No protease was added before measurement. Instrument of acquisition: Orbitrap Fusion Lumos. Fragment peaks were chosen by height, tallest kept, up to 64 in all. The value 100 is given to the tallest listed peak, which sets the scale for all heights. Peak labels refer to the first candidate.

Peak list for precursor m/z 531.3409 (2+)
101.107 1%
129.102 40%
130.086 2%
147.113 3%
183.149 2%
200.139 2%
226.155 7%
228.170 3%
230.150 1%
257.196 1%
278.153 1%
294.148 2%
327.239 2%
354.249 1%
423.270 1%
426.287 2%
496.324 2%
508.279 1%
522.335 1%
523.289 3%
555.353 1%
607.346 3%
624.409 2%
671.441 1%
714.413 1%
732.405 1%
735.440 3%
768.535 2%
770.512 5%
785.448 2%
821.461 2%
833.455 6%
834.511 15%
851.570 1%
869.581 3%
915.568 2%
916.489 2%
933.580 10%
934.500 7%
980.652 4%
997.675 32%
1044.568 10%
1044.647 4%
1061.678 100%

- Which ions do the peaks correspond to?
  147.113: y_1, 294.148: y_2, 508.279: y_4, 607.346: y_5, 735.440: y_6, 834.511: y_7, 933.580: y_8, 228.170: b_2, 327.239: b_3, 768.535: b_7, 915.568: b_8, 129.102: y_1-H2O, 130.086: y_1-NH3, 230.150: y_2-CH4SO, 671.441: y_6-CH4SO, 770.512: y_7-CH4SO, 869.581: y_8-CH4SO, 851.570: b_8-CH4SO, 101.107: a_1, 522.335: parent-H2O^2+, 1061.678: parent

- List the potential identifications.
  KVVKVTIM[+15.9949]K (0.99)